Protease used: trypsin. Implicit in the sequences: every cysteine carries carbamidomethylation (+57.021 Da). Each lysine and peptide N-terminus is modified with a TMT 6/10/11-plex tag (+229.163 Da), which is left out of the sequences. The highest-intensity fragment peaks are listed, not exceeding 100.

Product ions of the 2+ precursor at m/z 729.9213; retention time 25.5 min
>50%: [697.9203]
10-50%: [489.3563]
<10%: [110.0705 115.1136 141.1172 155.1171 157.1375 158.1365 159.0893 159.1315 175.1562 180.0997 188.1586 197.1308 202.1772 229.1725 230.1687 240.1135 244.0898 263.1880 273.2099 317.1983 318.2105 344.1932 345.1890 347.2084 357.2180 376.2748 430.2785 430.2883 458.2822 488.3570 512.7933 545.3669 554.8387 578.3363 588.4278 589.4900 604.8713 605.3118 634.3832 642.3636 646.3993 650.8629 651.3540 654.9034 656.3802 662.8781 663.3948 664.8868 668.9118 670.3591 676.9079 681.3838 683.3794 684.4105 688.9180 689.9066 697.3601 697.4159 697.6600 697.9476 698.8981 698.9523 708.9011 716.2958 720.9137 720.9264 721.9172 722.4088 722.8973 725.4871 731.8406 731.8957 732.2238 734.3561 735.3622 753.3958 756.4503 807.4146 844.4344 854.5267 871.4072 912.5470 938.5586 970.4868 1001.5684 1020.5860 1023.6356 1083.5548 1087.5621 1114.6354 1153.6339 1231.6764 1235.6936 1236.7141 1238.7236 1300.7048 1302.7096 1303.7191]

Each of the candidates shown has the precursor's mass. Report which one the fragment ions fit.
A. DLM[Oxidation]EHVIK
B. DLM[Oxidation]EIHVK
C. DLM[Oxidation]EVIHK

A

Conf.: 99%
Fragment ions: imm H 110.0705, intact tag 230.1687, a1 317.1983, y1 376.2748, a2 430.2883, b2 458.2822, y2 489.3563, y3 588.4278, b3 605.3118, b4-CH4SO 670.3591, precursor-CH4SO(2+) 697.9203, precursor-H2O(2+) 720.9137, y4 725.4871, b4 734.3561, b5-CH4SO 807.4146, y5 854.5267, b5 871.4072, b6 970.4868, y6 1001.5684, b7 1083.5548, y7 1114.6354